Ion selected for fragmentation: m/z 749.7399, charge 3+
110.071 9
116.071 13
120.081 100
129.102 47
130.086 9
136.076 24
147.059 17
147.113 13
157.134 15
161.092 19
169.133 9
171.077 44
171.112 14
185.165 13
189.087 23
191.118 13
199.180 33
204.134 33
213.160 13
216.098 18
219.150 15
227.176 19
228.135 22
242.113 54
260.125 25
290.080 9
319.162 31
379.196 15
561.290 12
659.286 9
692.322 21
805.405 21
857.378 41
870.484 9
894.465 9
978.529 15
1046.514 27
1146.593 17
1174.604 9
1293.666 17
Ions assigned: y1 = 147.113, y2 = 204.134, y3 = 319.162, y9 = 1046.514, y10 = 1174.604, b2 = 189.087, b3 = 260.125, y1-H2O = 129.102, y1-NH3 = 130.086, b2-H2O = 171.077, b3-H2O = 242.113, a2 = 161.092, int GL = 171.112, int LL-CO = 199.180, int LL = 227.176, int LN = 228.135, imm. F = 120.081
Assignment: TSAFVGGLLNIKPLLQM(+15.99)EDGK (probable)
Formula: C100H167N25O31S
Calculated mass: 2246.1981 Da
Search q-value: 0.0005
Source protein: DegV domain-containing protein YitS (yitS, P70945)
Residues: 178-198
Organism: Bacillus subtilis

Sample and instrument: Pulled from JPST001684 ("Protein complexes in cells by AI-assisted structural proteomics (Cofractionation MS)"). The material is from Bacillus subtilis subsp. subtilis str. 168. The sample: strain: 168. The sample was digested using trypsin. Recorded on Q Exactive.